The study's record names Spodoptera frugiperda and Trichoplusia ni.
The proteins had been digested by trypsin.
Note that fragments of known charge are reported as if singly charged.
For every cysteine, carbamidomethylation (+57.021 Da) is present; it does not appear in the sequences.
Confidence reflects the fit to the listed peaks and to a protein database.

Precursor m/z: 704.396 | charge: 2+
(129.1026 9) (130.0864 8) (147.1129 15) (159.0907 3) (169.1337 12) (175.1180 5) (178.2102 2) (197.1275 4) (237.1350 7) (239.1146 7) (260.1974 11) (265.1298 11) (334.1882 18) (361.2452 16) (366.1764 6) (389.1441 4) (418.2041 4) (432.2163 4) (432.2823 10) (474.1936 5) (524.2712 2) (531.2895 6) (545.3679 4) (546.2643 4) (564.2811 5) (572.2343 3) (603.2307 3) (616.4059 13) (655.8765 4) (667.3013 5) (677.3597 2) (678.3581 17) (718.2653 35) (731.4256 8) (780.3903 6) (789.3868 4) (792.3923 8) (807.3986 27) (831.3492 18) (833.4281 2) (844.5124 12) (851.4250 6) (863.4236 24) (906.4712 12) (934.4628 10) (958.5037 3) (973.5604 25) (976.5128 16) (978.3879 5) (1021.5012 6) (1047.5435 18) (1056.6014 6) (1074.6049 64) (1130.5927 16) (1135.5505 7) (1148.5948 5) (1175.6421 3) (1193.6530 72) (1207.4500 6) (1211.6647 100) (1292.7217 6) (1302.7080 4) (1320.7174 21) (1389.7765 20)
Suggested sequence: PVHTELDALATLK
Confidence in the match: confident
Modifications: none; Calculated monoisotopic mass: 1406.7769 Da; Explained intensity: 67%; From protein: Maternal protein exuperantia (LOC113506357, A0A7E5WWX7); Location: 249-261; Protein's organism: Trichoplusia ni; Order not fixed by the main ion series: none
Annotation: 129.1026 = y1-H2O, 130.0864 = y1-NH3, 147.1129 = y1, 169.1337 = a2, 197.1275 = b2, 237.1350 = internal-VH, 239.1146 = internal-HT, 260.1974 = y2, 334.1882 = b3, 361.2452 = y3, 432.2163 = b8++, 432.2823 = y4, 524.2712 = b10++, 545.3679 = y5, 546.2643 = b5-H2O, 564.2811 = b5, 616.4059 = y6, 655.8765 = y12++, 677.3597 = b6, 731.4256 = y7, 792.3923 = b7, 844.5124 = y8, 863.4236 = b8, 958.5037 = b9-H2O, 973.5604 = y9, 976.5128 = b9, 1047.5435 = b10, 1056.6014 = y10-H2O, 1074.6049 = y10, 1130.5927 = b11-H2O, 1148.5948 = b11, 1193.6530 = y11-H2O, 1211.6647 = y11, 1292.7217 = y12-H2O